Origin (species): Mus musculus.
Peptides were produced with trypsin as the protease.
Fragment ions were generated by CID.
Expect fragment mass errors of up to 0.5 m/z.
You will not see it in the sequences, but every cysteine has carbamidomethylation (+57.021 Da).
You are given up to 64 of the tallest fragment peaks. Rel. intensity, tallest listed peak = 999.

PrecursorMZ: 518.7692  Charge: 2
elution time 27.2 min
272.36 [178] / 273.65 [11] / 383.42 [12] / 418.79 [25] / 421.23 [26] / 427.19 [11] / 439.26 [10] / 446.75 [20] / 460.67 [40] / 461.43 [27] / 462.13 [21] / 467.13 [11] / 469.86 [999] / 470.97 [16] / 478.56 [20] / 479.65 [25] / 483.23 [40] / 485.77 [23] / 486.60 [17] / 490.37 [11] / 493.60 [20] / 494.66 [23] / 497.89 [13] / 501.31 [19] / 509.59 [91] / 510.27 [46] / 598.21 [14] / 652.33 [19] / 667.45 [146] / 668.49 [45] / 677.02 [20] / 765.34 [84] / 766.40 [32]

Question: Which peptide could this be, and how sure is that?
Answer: LSALGRS[Phospho]PR
Estimated confidence: high, 99%

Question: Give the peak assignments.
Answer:
ion	m/z
precursor-H3PO4²⁺	469.86
y2 or b3	272.36
y6-H3PO4 or b7-H3PO4	667.45
precursor-H2O²⁺	509.59
y6 or b7	765.34
y3-H2O	421.23
y7²⁺	418.79

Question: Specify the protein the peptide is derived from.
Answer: Striated muscle-specific serine/threonine-protein kinase (Speg, Q62407), residues 388 to 396.

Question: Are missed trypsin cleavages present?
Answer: It contains 1, located after R6.